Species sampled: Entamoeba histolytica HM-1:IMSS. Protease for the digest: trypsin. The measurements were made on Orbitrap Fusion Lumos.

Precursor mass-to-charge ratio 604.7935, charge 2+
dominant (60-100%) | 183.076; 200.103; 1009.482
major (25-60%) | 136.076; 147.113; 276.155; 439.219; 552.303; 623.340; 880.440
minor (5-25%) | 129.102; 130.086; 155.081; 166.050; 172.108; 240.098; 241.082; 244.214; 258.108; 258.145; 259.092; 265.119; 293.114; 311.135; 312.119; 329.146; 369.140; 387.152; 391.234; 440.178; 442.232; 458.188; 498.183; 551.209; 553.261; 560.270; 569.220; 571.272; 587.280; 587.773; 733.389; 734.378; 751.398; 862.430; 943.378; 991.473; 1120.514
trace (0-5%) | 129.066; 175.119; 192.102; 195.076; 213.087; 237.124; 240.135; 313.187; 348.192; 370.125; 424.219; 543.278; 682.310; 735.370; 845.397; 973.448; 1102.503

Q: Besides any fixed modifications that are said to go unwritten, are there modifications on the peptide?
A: Negative.

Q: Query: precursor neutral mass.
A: In daltons, 1207.572, from (m/z − 1.00728) × 2.

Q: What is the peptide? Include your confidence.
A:
- AQEEQALYEK	0.99

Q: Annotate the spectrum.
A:
y1-H2O	129.102
y1-NH3	130.086
immonium Y	136.076
y1	147.113
a2	172.108
b2-NH3	183.076
b2	200.103
internal-QE-H2O	240.098
internal-EE-H2O	241.082
internal-QE	258.108
y2-H2O	258.145
internal-EE	259.092
internal-YE-CO	265.119
y2	276.155
internal-YE	293.114
b3-H2O	311.135
b3-NH3	312.119
internal-QAL	313.187
b3	329.146
internal-ALY	348.192
internal-QEE-H2O	369.140
internal-QEE	387.152
y3	439.219
b4-H2O	440.178
internal-EQAL	442.232
b4	458.188
y4	552.303
y9-H2O++	560.270
b5-NH3	569.220
y5	623.340
y6-H2O	733.389
y6-NH3	734.378
y6	751.398
y7-H2O	862.430
y7	880.440
y8-H2O	991.473
y8	1009.482
y9-NH3	1120.514

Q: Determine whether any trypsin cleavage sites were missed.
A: No missed sites.

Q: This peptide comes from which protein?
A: Uncharacterized protein (EHI_092080, C4LUX3), residues 219 to 228.

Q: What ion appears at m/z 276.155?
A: Assignment for m/z 276.155: y2, i.e. the last 2 residues (EK), charge 1+.